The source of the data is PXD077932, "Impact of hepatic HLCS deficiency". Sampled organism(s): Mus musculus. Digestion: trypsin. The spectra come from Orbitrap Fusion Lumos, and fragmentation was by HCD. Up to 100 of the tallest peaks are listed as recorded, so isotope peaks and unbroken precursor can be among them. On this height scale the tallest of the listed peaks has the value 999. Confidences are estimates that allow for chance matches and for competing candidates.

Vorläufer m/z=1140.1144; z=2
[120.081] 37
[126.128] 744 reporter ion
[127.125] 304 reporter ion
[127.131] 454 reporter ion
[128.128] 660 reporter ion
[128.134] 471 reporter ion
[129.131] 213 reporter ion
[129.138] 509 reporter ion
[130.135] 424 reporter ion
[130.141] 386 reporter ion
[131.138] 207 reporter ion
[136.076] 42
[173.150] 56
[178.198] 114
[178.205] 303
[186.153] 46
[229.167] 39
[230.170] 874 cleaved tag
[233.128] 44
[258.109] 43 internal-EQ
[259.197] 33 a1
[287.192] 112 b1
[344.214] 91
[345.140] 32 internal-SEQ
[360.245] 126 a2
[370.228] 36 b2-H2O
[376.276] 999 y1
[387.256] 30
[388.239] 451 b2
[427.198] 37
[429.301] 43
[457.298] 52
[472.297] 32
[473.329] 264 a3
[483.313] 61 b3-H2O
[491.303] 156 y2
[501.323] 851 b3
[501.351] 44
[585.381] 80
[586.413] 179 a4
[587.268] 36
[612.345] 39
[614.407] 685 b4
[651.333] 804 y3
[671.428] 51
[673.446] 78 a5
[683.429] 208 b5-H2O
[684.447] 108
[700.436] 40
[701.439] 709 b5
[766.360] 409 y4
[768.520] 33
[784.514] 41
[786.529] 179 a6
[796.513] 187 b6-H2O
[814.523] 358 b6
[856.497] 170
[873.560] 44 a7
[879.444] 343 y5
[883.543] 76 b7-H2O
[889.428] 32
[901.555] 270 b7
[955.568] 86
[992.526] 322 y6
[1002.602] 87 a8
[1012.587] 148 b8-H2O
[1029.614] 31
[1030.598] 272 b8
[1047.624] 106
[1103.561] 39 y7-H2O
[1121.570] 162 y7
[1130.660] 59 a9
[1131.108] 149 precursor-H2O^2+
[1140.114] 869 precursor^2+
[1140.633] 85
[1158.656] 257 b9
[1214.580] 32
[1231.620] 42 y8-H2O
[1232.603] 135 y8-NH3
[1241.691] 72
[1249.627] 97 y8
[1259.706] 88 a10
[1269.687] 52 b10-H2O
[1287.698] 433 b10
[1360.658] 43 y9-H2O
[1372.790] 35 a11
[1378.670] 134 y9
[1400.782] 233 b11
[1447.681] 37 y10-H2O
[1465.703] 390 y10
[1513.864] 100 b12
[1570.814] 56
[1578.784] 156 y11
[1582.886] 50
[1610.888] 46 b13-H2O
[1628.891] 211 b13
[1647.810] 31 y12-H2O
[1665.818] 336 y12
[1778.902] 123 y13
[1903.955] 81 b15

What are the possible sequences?
(+229.16)-GTLLSLSEQELLDC(+57.02)DK(+229.16)
Est. probability: 0.99

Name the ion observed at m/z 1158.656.
m/z 1158.656 is due to b9, that is, the first 9 residues (GTLLSLSEQ), charge 1+.